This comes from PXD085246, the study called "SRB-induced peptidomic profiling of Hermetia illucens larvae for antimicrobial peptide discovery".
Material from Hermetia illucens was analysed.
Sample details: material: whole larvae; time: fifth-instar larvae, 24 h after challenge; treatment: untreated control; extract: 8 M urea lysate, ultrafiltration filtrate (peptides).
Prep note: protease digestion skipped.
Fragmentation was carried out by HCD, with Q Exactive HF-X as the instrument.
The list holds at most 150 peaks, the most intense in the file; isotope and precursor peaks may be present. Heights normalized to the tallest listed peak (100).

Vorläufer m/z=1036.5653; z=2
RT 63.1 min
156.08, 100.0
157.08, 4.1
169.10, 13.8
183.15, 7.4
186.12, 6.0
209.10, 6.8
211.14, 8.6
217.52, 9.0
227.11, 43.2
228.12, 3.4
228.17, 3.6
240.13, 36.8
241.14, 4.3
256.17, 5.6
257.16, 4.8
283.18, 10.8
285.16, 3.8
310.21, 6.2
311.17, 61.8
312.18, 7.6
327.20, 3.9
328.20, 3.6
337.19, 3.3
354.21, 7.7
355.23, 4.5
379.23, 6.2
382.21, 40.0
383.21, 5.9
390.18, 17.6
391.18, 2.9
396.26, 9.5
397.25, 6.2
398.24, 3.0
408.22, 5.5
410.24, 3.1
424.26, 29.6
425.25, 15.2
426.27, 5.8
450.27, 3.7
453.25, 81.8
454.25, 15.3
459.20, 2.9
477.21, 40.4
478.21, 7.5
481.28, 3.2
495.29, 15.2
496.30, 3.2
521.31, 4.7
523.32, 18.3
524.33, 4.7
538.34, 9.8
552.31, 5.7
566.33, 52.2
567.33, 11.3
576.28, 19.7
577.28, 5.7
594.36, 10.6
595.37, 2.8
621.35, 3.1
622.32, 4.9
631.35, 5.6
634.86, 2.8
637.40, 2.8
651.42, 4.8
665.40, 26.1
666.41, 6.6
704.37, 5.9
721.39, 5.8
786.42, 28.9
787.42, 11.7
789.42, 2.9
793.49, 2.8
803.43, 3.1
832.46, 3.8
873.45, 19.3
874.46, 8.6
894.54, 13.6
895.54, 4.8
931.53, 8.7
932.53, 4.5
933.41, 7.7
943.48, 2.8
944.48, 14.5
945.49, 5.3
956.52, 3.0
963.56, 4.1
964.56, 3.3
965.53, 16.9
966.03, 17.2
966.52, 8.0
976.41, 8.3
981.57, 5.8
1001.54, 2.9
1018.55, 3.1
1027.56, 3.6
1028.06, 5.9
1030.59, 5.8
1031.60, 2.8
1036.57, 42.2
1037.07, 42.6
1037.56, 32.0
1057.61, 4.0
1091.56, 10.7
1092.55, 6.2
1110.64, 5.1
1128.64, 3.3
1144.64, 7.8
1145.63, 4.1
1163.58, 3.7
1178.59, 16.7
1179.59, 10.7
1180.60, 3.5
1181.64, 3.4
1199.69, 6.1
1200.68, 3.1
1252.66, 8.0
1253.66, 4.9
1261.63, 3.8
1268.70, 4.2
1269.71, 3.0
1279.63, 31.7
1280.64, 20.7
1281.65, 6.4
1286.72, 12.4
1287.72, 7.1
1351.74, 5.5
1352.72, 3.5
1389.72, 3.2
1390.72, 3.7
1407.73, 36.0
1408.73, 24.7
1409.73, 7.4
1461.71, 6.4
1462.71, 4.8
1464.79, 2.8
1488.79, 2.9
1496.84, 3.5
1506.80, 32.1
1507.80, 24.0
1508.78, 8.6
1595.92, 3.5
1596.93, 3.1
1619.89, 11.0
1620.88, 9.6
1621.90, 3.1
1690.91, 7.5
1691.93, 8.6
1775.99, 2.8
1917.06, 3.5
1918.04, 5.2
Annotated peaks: 156.08 y1; 227.11 y2; 390.18 y3; 477.21 y4; 576.28 y5; 786.42 y7; 873.45 y8; 944.48 y9; 1091.56 y10; 1178.59 y11; 1279.63 y12; 1407.73 y13; 704.37 y13++; 1506.80 y14; 1619.89 y15; 1690.91 y16; 965.53 y19++; 240.13 b3; 311.17 b4; 382.21 b5; 453.25 b6; 566.33 b7; 665.40 b8; 793.49 b9; 894.54 b10; 981.57 b11; 1128.64 b12; 1199.69 b13; 1286.72 b14; 1496.84 b16; 1595.92 b17; 1917.06 b20; 209.10 y2-H2O; 459.20 y4-H2O; 1261.63 y12-H2O; 1389.72 y13-H2O; 1488.79 y14-H2O; 956.52 y19-H2O++; 963.56 b11-H2O; 1110.64 b12-H2O; 1268.70 b14-H2O; 634.86 b14-H2O++; 283.18 a4; 354.21 a5; 425.25 a6; 538.34 a7; 637.40 a8; 1027.56 parent-H2O++; 1036.57 parent++; 169.10 internal-AP; 183.15 internal-PI-CO; 211.14 internal-PI; 228.17 internal-VK; 256.17 internal-AAI; 310.21 internal-PIV; 327.20 internal-AAAI; 355.23 internal-AAIV; 397.25 internal-SPIV; 424.26 internal-PAAAI; 523.32 internal-PAAAIV; 631.35 internal-PIVSYA; 157.08 y1 13C; 228.12 y2 13C; 241.14 b3 13C; 312.18 b4 13C; 383.21 b5 13C; 391.18 y3 13C; 454.25 b6 13C; 478.21 y4 13C; 524.33 internal-PAAAIV 13C; 567.33 b7 13C; 577.28 y5 13C; 666.41 b8 13C; 787.42 y7 13C; 874.46 y8 13C; 895.54 b10 13C; 945.49 y9 13C; 964.56 b11-H2O 13C; 966.03 y19++ 13C; 966.52 y19++ 13C2; 1028.06 parent-H2O++ 13C; 1037.07 parent++ 13C; 1037.56 parent++ 13C2; 1092.55 y10 13C; 1179.59 y11 13C; 1180.60 y11 13C2; 1200.68 b13 13C; 1269.71 b14-H2O 13C; 1280.64 y12 13C; 1281.65 y12 13C2; 1287.72 b14 13C; 1390.72 y13-H2O 13C; 1408.73 y13 13C; 1409.73 y13 13C2; 1507.80 y14 13C; 1596.93 b17 13C; 1620.88 y15 13C; 1691.93 y16 13C
Peptide: AAPAAAIVKTSFASPIVSYAH
Confidence: 99%
Formula: C96H150N24O27
Precursor error: +2.8 ppm
Intensity explained: 84%
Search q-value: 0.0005
Observed mass: 2071.116 Da
Order not fixed by the main ion series: P15-I16